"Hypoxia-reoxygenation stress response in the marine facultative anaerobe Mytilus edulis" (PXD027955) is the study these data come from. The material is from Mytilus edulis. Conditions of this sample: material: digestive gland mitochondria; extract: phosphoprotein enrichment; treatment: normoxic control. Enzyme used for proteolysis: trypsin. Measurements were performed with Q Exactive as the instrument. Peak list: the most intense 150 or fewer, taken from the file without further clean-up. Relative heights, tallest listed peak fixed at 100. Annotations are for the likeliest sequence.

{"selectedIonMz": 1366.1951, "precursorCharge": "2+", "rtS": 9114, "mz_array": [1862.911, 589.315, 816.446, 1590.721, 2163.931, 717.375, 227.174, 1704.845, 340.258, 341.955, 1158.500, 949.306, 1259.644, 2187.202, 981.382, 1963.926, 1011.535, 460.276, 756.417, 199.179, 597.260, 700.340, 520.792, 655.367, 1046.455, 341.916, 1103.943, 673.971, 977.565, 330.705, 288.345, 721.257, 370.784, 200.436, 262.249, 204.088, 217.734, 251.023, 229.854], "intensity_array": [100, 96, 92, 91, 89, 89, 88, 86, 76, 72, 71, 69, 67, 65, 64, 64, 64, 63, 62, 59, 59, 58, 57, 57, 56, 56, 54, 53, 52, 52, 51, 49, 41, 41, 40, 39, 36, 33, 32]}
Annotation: no ion series assigned
Best match: none found
Neutral mass: 2730.376 Da